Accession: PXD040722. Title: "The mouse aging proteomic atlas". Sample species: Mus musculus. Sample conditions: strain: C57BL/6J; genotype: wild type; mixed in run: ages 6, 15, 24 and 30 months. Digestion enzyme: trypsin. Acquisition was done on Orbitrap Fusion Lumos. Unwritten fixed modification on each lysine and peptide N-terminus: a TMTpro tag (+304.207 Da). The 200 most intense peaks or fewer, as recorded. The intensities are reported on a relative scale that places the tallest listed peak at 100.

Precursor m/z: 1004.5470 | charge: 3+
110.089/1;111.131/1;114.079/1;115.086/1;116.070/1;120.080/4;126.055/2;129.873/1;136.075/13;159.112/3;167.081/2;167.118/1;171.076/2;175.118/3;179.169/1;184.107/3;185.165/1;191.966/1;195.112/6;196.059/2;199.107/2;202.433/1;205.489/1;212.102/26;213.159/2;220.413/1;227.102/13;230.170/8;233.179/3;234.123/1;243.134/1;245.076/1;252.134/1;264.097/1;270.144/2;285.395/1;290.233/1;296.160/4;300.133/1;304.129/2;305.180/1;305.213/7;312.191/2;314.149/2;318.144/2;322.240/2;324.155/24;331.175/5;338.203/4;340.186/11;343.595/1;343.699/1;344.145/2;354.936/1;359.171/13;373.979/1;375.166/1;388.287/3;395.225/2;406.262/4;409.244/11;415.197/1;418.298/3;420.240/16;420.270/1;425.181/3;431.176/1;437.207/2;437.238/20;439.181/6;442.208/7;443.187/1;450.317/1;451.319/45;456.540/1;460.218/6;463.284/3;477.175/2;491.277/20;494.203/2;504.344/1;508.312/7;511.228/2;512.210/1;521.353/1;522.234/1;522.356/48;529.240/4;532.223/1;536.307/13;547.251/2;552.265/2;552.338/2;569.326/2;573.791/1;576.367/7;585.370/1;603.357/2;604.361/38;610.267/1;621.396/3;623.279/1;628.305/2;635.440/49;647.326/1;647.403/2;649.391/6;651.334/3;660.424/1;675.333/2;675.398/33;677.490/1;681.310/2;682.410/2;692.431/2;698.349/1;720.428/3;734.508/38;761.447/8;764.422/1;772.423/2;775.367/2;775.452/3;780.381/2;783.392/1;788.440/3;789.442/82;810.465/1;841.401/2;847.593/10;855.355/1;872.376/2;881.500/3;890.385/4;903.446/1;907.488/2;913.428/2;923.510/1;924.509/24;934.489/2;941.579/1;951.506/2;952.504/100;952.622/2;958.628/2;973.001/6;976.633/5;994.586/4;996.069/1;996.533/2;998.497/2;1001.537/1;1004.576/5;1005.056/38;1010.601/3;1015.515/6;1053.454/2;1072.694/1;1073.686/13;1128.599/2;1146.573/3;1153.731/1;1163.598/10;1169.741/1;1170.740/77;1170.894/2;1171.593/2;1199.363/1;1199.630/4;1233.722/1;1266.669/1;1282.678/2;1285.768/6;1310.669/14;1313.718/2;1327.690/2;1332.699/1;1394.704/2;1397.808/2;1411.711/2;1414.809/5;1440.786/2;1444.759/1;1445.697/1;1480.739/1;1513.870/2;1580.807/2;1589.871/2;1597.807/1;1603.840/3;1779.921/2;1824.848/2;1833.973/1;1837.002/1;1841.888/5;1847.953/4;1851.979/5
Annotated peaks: 451.32 = y1 +K, 522.36 = y2 +A, 635.44 = y3 +L, 734.51 = y4 +V, 847.59 = y5 +I, 976.63 = y6 +E, 1073.69 = y7 +P, 1170.74 = y8 +P, 1285.77 = y9 +D, 1414.81 = y10 +E, 1513.87 = y11 +V, 420.24 = b1 +D, 491.28 = b2 +A, 604.36 = b3 +L, 675.40 = b4 +A, 789.44 = b5 +N, 952.50 = b6 +Y, 1163.60 = b8 +PN, 1310.67 = b9 +F, 1411.71 = b10 +T, 1597.81 = b12 +SV, 1841.89 = b14 +ED, 504.34 = y2-H2O, 958.63 = y6-H2O, 934.49 = b6-H2O, 1146.57 = b8-NH3, 1480.74 = b11-H2O, 1824.85 = b14-NH3, 463.28 = a2, 576.37 = a3, 647.40 = a4, 761.45 = a5, 924.51 = a6, 1282.68 = a9, 167.12 = internal-PP-CO, 184.11 = internal-PN-CO, 185.17 = internal-IV-CO, 195.11 = internal-PP, 199.11 = internal-PE-CO, 212.10 = internal-PN, 213.16 = internal-IV, 227.10 = internal-PE, 243.13 = internal-EI, 245.08 = internal-ED, 324.16 = internal-PPE, 340.19 = internal-PEI, 344.15 = internal-VED, 359.17 = internal-PNF, 375.17 = internal-NYP, 431.18 = internal-SVED, 437.24 = internal-PPEI, 439.18 = internal-EDPP, 460.22 = internal-PNFT, 522.23 = internal-YPNF, 536.31 = internal-PPEIV, 547.25 = internal-PNFTS, 552.34 = internal-PEIVL, 649.39 = internal-PPEIVL, 120.08 = imm F, 136.08 = imm Y, 305.21 = cleaved tag
Plausible peptides:
#1 DALANYPNFTSVEDPPEIVLAK | firm, 99%
Modified residues: only the fixed ones
Calculated mass: 3010.6148 Da
Share of listed intensity explained: 73%
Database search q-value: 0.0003
Organism: Mus musculus
Precursor neutral mass: 3010.619 Da